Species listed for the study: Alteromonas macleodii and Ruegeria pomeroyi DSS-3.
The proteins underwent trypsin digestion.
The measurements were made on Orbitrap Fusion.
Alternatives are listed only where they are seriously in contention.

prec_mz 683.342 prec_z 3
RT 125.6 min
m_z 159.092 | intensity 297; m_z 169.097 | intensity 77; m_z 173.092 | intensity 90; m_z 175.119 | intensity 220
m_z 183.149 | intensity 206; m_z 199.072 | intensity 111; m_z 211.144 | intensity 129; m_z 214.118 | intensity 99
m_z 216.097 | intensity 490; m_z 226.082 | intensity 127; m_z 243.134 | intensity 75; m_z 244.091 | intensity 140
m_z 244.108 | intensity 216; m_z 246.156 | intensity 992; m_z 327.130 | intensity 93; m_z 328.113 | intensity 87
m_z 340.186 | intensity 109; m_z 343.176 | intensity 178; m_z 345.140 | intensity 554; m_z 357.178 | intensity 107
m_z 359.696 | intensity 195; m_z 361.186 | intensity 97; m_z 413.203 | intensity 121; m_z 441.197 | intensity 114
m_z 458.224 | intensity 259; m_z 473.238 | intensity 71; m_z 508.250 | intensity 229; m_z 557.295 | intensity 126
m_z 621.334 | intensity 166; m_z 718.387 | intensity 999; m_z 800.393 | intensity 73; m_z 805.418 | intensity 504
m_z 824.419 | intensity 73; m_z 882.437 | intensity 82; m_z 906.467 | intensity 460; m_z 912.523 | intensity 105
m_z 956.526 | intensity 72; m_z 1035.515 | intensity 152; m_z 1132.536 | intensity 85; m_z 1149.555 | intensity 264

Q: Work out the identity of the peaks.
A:
159.092	Imm-W
175.119	y(1)
183.149	int PL-CO
199.072	b(2)-NH3
211.144	int PL
214.118	int VN
216.097	b(2)
226.082	int NE-H2O
243.134	int EL
244.091	int NE
244.108	int GW
246.156	y(2)
327.130	b(3)-H2O
328.113	b(3)-NH3
343.176	int VGW
345.140	b(3)
357.178	int NEL
359.696	y(6) 2+
361.186	y(3)
441.197	b(4)-NH3
458.224	b(4)
473.238	int PLFD
508.250	y(4)
557.295	b(5)
621.334	y(5)
718.387	y(6)
800.393	b(7)
805.418	y(7)
882.437	b(8)-NH3
906.467	y(8)
1035.515	y(9)
1149.555	y(10)

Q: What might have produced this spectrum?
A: TNELVGWVNETSPLFDAR
Confidence in the match: 0.99
Other candidates: none

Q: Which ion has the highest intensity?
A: The m/z 718.387 peak is y(6), meaning the last 6 residues (PLFDAR), charge 1+.

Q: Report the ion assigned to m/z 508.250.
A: m/z 508.250 is labelled y(4), which refers to the last 4 residues (FDAR), charge 1+.

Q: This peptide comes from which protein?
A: Aspartokinase (SPO3035, Q5LP17, Ruegeria pomeroyi), residues 47 to 64.